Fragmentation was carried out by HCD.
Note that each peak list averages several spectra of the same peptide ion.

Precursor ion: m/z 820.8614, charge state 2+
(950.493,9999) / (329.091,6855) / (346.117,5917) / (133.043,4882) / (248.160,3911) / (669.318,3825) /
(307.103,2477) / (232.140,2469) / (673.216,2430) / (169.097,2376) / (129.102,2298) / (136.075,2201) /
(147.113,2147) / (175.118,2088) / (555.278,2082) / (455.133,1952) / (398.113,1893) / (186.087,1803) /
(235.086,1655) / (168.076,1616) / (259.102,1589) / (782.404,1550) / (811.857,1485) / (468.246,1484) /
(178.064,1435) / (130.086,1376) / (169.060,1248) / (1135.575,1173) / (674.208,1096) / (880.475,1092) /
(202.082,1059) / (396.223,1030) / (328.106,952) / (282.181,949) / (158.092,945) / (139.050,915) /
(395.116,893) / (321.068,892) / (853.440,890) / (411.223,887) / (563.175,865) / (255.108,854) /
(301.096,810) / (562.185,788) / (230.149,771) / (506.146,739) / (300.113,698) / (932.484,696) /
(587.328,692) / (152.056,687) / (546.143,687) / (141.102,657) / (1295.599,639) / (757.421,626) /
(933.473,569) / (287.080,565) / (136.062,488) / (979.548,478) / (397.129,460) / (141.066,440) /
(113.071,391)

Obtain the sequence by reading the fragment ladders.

Given a precursor m/z of 820.8614 and a charge of 2+, the neutral mass equals 1639.708 Da.

y-ion ladder, read starting at the C-terminus, from H2O plus a proton (19.018):
y1 147.113: +128.095 = K
y2 248.160: +101.047 = T
y3 411.223: +163.063 = Y
y4 468.246: +57.023 = G
y5 555.278: +87.032 = S
y6 669.318: +114.040 = N
y7 782.404: +113.086 = L/I
y8 853.440: +71.036 = A
y9 950.493: +97.053 = P
y11 1135.575: +185.082 = a gap (could be A + N, or G + Q, in either order)
y? 1295.599: +160.024 = a gap (could be C + G, in either order)
Taking the last y ion from MH+ leaves 345.12 = a stretch that the mass alone does not identify

Start at 1.007 (a proton) and follow the b series from the N-terminus:
b2 186.087: +185.080 = a gap (could be A + N, or G + Q, in either order)
b? 346.117: +160.030 = a gap (could be C + G, in either order)
b? 506.146: +160.029 = a gap (could be C + G, in either order)
b? 563.175: +57.029 = G

Across the two ladders, b 563.175 to the complement of y 950.493: 128.05 = Q

What the steps support is <185.080><160.030><160.029>GQPALNSGYTK; they leave the rest open. L is written for L/I.

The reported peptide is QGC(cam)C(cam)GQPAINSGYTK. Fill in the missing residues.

Gap 185.080 -> QG (185.080)
Gap 160.030 -> C(cam) (160.031)
Gap 160.029 -> C(cam) (160.031)
Its calculated mass is 1639.708 Da, and the precursor gives 1639.708.

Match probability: 99%
Fragment ions:
147.113 y1
248.160 y2
411.223 y3
468.246 y4
555.278 y5
669.318 y6
782.404 y7
853.440 y8
950.493 y9
1135.575 y11
1295.599 y12
186.087 b2
346.117 b3
506.146 b4
563.175 b5
129.102 y1-H2O
130.086 y1-NH3
230.149 y2-H2O
932.484 y9-H2O
933.473 y9-NH3
168.076 b2-H2O
169.060 b2-NH3
328.106 b3-H2O
329.091 b3-NH3
546.143 b5-NH3
673.216 b6-H2O
674.208 b6-NH3
158.092 a2
811.857 prec-H2O++
141.102 internal PA-CO
169.097 internal PA
202.082 internal NS
259.102 internal NSG
282.181 internal PAI
321.068 internal C(cam)C(cam)
396.223 internal PAIN
133.043 Imm-C(cam)
136.075 Imm-Y